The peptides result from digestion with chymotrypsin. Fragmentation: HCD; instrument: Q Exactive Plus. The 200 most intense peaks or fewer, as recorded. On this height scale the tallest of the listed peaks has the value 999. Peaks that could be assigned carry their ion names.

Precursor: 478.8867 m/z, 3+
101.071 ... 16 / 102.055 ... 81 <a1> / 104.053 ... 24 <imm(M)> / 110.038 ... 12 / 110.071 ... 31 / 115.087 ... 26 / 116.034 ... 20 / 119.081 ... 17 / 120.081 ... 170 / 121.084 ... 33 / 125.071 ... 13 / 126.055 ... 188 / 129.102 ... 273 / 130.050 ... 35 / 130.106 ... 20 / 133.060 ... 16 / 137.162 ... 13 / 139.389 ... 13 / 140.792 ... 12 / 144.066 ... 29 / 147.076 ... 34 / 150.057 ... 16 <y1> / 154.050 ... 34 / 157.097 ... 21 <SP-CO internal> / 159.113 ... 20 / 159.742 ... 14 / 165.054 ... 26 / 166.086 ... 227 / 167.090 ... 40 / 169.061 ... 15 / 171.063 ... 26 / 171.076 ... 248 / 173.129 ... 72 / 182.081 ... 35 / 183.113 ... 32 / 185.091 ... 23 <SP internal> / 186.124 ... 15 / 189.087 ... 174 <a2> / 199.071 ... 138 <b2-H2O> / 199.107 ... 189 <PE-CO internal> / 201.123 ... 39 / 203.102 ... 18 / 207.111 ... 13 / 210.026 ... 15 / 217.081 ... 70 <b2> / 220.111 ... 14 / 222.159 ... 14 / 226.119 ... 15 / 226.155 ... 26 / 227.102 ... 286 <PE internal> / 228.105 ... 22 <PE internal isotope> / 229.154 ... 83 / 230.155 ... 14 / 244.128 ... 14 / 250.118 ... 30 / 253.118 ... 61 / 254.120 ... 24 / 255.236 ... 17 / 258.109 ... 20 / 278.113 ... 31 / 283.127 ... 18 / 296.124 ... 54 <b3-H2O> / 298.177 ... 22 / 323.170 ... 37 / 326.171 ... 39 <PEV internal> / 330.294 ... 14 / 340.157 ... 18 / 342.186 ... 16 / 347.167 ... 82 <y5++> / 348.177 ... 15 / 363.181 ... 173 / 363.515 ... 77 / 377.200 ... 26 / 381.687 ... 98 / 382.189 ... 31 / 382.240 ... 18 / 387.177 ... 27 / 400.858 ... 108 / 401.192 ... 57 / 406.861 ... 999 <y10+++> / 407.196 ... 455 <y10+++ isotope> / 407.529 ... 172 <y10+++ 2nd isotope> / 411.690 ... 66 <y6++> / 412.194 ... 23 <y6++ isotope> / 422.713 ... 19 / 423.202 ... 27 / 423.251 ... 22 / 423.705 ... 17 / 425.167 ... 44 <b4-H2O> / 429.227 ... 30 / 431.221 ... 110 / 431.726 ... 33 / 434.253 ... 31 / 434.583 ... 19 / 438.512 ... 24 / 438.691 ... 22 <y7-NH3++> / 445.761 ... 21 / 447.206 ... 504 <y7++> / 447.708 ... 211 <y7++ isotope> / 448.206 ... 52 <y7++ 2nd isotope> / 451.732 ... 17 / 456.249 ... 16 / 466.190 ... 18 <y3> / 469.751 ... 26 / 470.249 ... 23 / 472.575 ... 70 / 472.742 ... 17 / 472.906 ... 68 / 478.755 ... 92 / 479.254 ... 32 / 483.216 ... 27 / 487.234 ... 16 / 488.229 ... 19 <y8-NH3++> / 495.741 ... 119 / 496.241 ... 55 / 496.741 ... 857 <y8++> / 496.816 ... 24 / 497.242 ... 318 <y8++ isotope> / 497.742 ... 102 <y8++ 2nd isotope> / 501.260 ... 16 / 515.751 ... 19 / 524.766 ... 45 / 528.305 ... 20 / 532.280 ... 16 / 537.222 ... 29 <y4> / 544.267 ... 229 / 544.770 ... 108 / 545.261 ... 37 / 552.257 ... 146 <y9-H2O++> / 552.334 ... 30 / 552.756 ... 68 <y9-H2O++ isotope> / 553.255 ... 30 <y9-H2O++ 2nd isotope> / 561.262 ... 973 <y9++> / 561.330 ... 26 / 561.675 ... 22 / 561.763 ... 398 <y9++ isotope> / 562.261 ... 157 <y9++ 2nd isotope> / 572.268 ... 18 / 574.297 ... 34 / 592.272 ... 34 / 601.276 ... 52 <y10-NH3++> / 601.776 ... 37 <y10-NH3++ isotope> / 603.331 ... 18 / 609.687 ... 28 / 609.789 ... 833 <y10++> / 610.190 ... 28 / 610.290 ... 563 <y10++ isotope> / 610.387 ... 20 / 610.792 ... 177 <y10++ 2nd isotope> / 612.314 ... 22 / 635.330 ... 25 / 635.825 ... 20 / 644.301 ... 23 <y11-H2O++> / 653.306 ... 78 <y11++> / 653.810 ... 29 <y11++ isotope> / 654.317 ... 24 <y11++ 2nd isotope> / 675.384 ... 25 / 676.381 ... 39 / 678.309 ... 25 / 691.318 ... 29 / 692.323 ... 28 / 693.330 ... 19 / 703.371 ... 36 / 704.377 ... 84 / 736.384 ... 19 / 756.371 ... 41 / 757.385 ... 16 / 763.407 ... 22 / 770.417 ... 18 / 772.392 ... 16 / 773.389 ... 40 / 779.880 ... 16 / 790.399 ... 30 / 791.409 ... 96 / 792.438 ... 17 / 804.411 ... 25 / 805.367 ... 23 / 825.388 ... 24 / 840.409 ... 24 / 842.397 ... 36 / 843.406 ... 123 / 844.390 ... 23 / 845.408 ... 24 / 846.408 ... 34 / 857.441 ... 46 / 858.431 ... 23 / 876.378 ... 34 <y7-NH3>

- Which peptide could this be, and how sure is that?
  ESPEVAERAC(cam)RM - near certain